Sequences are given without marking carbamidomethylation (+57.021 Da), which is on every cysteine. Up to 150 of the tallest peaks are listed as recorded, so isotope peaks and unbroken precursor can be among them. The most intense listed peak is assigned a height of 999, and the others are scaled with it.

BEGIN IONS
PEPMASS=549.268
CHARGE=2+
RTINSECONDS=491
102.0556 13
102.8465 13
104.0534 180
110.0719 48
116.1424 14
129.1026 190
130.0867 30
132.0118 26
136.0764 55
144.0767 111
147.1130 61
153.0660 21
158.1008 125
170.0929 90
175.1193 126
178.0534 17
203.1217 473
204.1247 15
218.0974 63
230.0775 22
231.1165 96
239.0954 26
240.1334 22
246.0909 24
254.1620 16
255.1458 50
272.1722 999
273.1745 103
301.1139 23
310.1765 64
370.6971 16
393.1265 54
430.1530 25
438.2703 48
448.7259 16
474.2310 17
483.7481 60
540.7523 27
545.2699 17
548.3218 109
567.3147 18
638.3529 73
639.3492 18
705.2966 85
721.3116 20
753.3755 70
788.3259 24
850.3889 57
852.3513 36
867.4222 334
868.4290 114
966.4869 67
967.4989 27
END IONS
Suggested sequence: MVNDAEKYK, 0.99
Modified residues: none; Elemental formula: C47H76N12O16S; Bond coverage: 8 of 8; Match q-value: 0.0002; Observed mass: 1096.521 Da; Stretches of unproven order: none
Identified fragments:
y1	147.1130
y2	310.1765
y3	438.2703
y4	567.3147
y5	638.3529
y6	753.3755
y7	867.4222
y8	966.4869
y8(2+)	483.7481
b2	231.1165
y1-18	129.1026
y1-17	130.0867
y7-17	850.3889
a2	203.1217
parent-17(2+)	540.7523
int(ND)	230.0775
int(NDA)	301.1139
immonium E	102.0556
immonium M	104.0534
immonium Y	136.0764
a2 M+1	204.1247
y7 M+1	868.4290
y8 M+1	967.4989

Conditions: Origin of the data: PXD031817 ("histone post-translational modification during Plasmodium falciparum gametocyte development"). Origin (species): Plasmodium falciparum 3D7. Enzyme used for proteolysis: trypsin. Instrument of acquisition: Q Exactive Plus.